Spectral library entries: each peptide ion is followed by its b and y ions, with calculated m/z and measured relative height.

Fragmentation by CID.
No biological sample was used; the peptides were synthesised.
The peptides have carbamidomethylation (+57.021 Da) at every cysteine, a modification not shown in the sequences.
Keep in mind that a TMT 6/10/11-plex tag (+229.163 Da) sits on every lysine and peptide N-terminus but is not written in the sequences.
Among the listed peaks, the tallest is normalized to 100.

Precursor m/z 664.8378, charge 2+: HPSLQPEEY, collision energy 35
311.124 3 y(2)+
367.229 11 b(1)+
396.732 6 b(5)++
445.258 2 b(6)++
509.780 17 b(7)++
537.219 60 y(4)+
551.314 4 b(3)+
574.301 70 b(8)++
792.457 100 b(5)+
962.447 10 y(8)+
1018.552 7 b(7)+

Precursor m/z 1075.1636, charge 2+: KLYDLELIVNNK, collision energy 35
376.276 11 y(1)+
490.319 9 y(2)+
586.366 2 y(8)++
587.428 17 b(1)+
604.362 25 y(3)+
610.868 4 b(6)++
643.880 1 y(9)++
700.512 14 b(2)+
703.430 29 y(4)+
723.952 4 b(8)++
773.486 3 b(9)++
816.514 10 y(5)+
830.508 1 b(10)++
863.576 8 b(3)+
887.529 5 b(11)++
929.598 21 y(6)+
978.602 100 b(4)+
1058.641 14 y(7)+
1091.687 9 b(5)+
1171.725 63 y(8)+
1220.729 15 b(6)+
1286.752 6 y(9)+
1333.813 17 b(7)+
1446.897 24 b(8)+
1449.815 10 y(10)+
1545.966 13 b(9)+
1562.899 10 y(11)+
1660.009 10 b(10)+
1774.052 3 b(11)+

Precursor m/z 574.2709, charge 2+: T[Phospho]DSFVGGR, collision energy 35
175.119 2 y(1)+
289.162 3 y(3)+
388.230 4 y(4)+
411.184 5 b(1)+
526.211 100 b(2)+
535.299 30 y(5)+
613.243 1 b(3)+
622.331 28 y(6)+
737.358 10 y(7)+
760.312 1 b(4)+
859.380 5 b(5)+
916.401 1 b(6)+
973.423 1 b(7)+

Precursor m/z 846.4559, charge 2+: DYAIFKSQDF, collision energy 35
345.197 9 b(1)+
508.260 8 b(2)+
579.298 15 b(3)+
598.858 10 b(6)++
642.374 5 b(7)++
692.382 19 b(4)+
706.403 15 b(8)++
763.916 100 b(9)++
853.462 7 y(5)+
1000.530 15 y(6)+
1113.614 7 y(7)+
1184.651 6 y(8)+
1196.708 1 b(6)+
1347.715 8 y(9)+

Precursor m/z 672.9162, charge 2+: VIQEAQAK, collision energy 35
329.239 63 b(1)+
376.276 46 y(1)+
442.323 43 b(2)+
447.313 29 y(2)+
508.801 6 y(7)++
570.381 37 b(3)+
575.371 29 y(3)+
646.409 86 y(4)+
699.424 57 b(4)+
770.461 26 b(5)+
775.451 31 y(5)+
898.520 37 b(6)+
903.510 43 y(6)+
969.557 29 b(7)+
1016.594 100 y(7)+

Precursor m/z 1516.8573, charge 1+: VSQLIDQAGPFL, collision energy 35
544.329 14 b(3)+
657.413 25 b(4)+
770.497 28 b(5)+
885.524 100 b(6)+
1013.583 60 b(7)+
1084.620 63 b(8)+
1141.641 50 b(9)+
1188.626 1 y(11)+
1238.694 3 b(10)+
1385.763 33 b(11)+

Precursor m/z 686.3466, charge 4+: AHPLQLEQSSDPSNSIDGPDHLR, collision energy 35
213.135 1 y(3)++
270.468 1 y(7)+++
288.203 2 y(2)+
301.207 5 b(1)+
319.174 2 y(5)++
324.705 8 b(4)++
337.174 1 y(9)+++
347.685 26 y(6)++
375.188 4 y(10)+++
388.734 38 b(5)++
405.199 4 y(7)++
425.262 7 y(3)+
436.549 3 y(12)+++
438.266 36 b(2)+
445.276 19 b(6)++
461.741 4 y(8)++
474.892 7 y(13)+++
503.902 4 y(14)+++
505.257 6 y(9)++
509.798 33 b(7)++
532.913 3 y(15)+++
535.319 2 b(3)+
540.289 7 y(4)+
562.278 7 y(10)++
573.827 23 b(8)++
575.599 6 y(16)+++
605.794 4 y(11)++
617.343 14 b(9)++
618.614 3 y(17)+++
637.342 14 y(5)+
648.403 29 b(4)+
654.321 100 y(12)++
656.308 7 y(18)+++
660.859 2 b(10)++
694.363 22 y(6)+
698.994 5 y(19)+++
711.834 8 y(13)++
718.373 77 b(11)++
736.689 2 y(20)+++
755.350 19 y(14)++
766.899 6 b(12)++
769.040 26 y(21)+++
776.462 11 b(5)+
798.866 31 y(15)++
809.390 34 y(7)+
810.415 19 b(13)++
814.726 8 y(22)+++
819.061 3 b(21)+++
856.756 7 b(22)+++
862.895 29 y(16)++
867.436 3 b(14)++
889.546 5 b(6)+
910.952 10 b(15)++
922.474 9 y(8)+
927.417 25 y(17)++
967.495 2 b(16)++
983.959 27 y(18)++
1009.506 6 y(9)+
1018.588 6 b(7)+
1025.008 29 b(17)++
1047.988 18 y(19)++
1053.519 2 b(18)++
1123.549 2 y(10)+
1307.634 5 y(12)+
1435.738 2 b(11)+

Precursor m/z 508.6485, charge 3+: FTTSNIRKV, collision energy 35
316.226 4 y(3)++
372.768 7 y(4)++
377.239 7 b(1)+
429.790 3 y(5)++
473.306 6 y(6)++
475.344 100 y(2)+
478.286 7 b(2)+
523.830 4 y(7)++
525.301 16 b(7)++
574.353 16 y(8)++
579.334 13 b(3)+
666.366 13 b(4)+
780.409 22 b(5)+
893.493 4 b(6)+

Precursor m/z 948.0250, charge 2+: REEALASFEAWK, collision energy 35
376.276 67 y(1)+
386.271 25 b(1)+
493.777 2 b(7)++
498.771 8 y(6)++
515.314 23 b(2)+
562.355 59 y(2)+
567.311 2 b(8)++
626.350 2 y(9)++
631.833 23 b(9)++
633.392 100 y(3)+
644.357 47 b(3)+
667.351 26 b(10)++
715.394 13 b(4)+
760.391 16 b(11)++
762.435 32 y(4)+
828.478 23 b(5)+
899.515 36 b(6)+
909.503 31 y(5)+
986.547 14 b(7)+
996.535 43 y(6)+
1067.572 37 y(7)+
1133.615 19 b(8)+
1180.656 17 y(8)+
1251.693 56 y(9)+
1262.658 90 b(9)+
1333.695 37 b(10)+
1380.736 18 y(10)+
1509.779 19 y(11)+
1519.774 35 b(11)+